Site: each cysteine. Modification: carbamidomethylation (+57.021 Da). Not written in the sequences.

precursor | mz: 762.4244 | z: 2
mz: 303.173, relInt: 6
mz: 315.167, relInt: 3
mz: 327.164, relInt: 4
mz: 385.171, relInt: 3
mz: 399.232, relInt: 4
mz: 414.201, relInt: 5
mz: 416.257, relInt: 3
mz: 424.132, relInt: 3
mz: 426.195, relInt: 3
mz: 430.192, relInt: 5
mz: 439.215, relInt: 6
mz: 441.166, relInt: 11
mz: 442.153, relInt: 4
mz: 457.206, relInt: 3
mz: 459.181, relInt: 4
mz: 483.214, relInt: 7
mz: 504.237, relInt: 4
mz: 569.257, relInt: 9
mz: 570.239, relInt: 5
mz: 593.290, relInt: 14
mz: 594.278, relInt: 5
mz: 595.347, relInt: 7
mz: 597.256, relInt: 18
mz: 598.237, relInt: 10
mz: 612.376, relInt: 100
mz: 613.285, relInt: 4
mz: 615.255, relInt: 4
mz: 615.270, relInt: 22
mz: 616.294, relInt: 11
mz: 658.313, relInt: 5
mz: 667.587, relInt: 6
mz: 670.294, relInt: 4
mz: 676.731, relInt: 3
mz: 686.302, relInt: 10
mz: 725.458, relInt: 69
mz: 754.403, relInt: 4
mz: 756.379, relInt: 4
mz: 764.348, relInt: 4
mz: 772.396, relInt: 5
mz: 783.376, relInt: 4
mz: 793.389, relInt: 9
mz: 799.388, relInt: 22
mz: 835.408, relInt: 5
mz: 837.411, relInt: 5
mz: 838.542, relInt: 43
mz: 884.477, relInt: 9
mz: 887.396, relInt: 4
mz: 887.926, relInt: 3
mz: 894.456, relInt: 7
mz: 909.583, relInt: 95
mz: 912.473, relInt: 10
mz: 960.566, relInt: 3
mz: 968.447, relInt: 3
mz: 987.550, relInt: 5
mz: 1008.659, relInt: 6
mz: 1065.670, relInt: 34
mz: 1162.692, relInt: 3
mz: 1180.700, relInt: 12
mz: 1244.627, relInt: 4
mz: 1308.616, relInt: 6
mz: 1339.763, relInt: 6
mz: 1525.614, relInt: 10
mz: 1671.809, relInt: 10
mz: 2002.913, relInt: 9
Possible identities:
1. GQSADGVAIIPVLQR (prob. 99%)
Modified residues: none | Formula: C66H114N20O21 | Error: -8.2 ppm | Share of listed intensity explained: 70% | Organism: Bos taurus | Measured neutral mass: 1522.834 Da
Labelled peaks: y2 (303.17) | y3-NH3 (399.23) | y3 (416.26) | b5-H2O (441.17) | b5-NH3 (442.15) | b5 (459.18) | y5-NH3 (595.35) | b7-H2O (597.26) | b7-NH3 (598.24) | y5 (612.38) | b7 (615.27) | a8 (658.31) | b8 (686.30) | y6 (725.46) | b9 (799.39) | y7 (838.54) | a10 (884.48) | b10-H2O (894.46) | y8 (909.58) | b10 (912.47) | y9 (1008.66) | y10 (1065.67) | y11-H2O (1162.69) | y11 (1180.70)

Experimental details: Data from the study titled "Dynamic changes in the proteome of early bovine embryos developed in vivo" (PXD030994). The analysed material came from Bos taurus. Recorded for this sample: strain: Holstein (donor dams); material: pooled embryos; setting: developed in vivo; time: 8-12 cell stage. Peptides were generated by digestion with trypsin. Note that the instrument was timsTOF Pro.